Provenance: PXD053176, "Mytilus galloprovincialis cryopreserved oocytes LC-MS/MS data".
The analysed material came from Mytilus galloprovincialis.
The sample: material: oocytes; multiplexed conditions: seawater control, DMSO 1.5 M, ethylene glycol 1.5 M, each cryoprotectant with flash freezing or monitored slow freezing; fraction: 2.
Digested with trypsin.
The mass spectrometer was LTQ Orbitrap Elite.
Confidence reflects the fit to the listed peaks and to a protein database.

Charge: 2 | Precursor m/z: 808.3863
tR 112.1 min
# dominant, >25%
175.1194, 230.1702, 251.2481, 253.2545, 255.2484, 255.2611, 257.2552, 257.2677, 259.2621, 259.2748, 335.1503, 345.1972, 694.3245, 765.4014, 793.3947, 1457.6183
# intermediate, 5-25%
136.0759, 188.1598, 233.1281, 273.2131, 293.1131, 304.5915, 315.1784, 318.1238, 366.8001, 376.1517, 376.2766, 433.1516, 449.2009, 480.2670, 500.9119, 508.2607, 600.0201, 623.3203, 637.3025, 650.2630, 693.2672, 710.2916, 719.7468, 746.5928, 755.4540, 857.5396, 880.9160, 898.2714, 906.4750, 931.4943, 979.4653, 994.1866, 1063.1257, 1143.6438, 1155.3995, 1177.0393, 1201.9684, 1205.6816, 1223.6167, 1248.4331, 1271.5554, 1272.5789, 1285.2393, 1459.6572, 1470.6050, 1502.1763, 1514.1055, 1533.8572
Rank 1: [TMT6plex]-DYEGVIPYDC[Carbamidomethyl]R, 99%
Theoretical neutral mass: 1614.7551 Da
Precursor error: +1.8 ppm
Backbone bonds with an ion: 8 of 10
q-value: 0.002
Protein match: ZP domain-containing protein (MGAL_10B092355B, A0A8B6GH00)
Location: 207-217
Organism: Mytilus galloprovincialis
Precursor neutral mass: 1614.758 Da
Stretches of unproven order: P7-D9
Ion assignments:
136.0759 → imm. Y
175.1194 → y1+
230.1702 → whole tag
318.1238 → y2-NH3+
335.1503 → y2+
345.1972 → b1+
376.1517 → int PYD
433.1516 → y3-NH3+
449.2009 → int YEGV
480.2670 → a2+
508.2607 → b2+
637.3025 → b3+
693.2672 → y5-NH3+
694.3245 → b4+
710.2916 → y5+
765.4014 → a5+
793.3947 → b5+
906.4750 → b6+
979.4653 → y8+